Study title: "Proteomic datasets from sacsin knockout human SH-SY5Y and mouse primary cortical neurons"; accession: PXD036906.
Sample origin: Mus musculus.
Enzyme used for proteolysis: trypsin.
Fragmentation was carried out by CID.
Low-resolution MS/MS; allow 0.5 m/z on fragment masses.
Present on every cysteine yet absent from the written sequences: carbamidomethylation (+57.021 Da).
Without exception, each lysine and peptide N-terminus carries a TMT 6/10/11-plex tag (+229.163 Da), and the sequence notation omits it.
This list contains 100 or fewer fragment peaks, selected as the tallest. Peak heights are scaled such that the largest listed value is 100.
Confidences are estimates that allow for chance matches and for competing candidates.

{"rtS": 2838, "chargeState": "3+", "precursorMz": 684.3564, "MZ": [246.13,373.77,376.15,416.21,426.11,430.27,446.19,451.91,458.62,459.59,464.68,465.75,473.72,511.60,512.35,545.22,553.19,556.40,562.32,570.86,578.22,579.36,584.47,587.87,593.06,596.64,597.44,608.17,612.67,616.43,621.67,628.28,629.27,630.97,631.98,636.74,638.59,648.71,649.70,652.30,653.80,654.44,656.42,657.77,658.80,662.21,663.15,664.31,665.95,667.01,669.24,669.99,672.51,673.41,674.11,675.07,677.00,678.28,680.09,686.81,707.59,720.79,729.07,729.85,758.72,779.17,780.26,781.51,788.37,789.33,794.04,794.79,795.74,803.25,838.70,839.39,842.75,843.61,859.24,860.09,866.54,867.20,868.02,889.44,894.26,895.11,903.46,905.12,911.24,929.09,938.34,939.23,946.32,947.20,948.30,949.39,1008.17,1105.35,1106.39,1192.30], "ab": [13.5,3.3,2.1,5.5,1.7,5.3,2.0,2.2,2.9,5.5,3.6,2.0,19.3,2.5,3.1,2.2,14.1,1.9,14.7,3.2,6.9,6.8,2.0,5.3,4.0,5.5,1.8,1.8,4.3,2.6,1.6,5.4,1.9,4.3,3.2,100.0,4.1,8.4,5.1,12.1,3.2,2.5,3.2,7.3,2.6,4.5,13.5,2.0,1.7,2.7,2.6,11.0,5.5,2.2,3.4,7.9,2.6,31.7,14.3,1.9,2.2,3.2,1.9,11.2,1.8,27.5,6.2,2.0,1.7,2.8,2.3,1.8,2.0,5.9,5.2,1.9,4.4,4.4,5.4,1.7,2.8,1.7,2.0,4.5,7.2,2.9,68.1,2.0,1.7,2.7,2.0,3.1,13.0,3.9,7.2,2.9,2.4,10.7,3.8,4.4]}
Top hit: RVTCISPNDVSFAEAR
Confidence: 99%
Alternatives: none
PTMs: only the fixed ones
Calculated mass: 2050.0469 Da
Matched intensity: 57%
Bond coverage: 8 of 15
Protein match: Tubulin-specific chaperone D (Tbcd, Q8BYA0)
Species: Mus musculus
Measured neutral mass: 2050.047 Da
Matched peaks: 246.13 y2 | 473.72 b6²⁺ | 553.19 y10²⁺ | 593.06 y5 | 596.64 y11²⁺ | 636.74 b9²⁺ | 663.15 y6-NH3 | 664.31 y6-NH3+i | 678.28 p-H2O³⁺ | 680.09 y6 | 729.85 b11²⁺ | 779.17 y7 | 780.26 y7+i | 803.25 b12²⁺ | 859.24 b5 | 860.09 b5+i | 903.46 b14²⁺ | 946.32 b6 | 947.20 b6+i | 1008.17 y9 | 1105.35 y10 | 1106.39 y10+i | 1192.30 y11